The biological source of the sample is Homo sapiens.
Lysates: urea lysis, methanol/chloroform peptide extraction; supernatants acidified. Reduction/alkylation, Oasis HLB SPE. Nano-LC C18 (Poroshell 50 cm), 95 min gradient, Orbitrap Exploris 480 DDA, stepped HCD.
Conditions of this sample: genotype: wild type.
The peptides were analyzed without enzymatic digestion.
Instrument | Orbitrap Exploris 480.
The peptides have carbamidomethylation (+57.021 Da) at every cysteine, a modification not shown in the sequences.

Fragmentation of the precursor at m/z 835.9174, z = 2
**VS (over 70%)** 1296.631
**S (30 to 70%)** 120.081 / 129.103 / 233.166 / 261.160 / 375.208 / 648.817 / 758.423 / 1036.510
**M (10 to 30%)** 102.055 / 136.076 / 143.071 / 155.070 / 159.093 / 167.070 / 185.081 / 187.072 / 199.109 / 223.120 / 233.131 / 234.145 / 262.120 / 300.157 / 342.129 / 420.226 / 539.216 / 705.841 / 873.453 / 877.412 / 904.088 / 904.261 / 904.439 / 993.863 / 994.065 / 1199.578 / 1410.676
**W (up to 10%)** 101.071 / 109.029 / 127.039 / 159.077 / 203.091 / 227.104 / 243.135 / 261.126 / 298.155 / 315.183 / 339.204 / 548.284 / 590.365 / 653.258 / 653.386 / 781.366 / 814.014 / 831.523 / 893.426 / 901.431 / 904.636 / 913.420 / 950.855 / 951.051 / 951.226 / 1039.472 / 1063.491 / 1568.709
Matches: {"LFNPYYDPLQWKS": 0.99}
PTMs: none; Mass error: +3.7 ppm; Matched intensity: 59%; Source protein: Secretogranin-1 (CHGB, P05060); Organism: Homo sapiens; Measured neutral mass: 1669.820 Da; Residues the ladder does not order: L1-F2, P8-L9, K12-S13
Peak labels: y10 1296.631; y6 758.423; a2 233.166; b2 261.160; y10++ 648.817; y8 1036.510; imm F 120.081; b3 375.208; y11++ 705.841; y7 873.453; PYYD internal 539.216; y11 1410.676; imm Y 136.076; FN internal 262.120; y9 1199.578; y3 420.226; y2 234.145; imm W 159.093; PY-CO internal 233.131; WK internal 315.183; PLQ internal 339.204; PY internal 261.126; imm Q 101.071; y4 548.284; b6-NH3 781.366; b7 913.420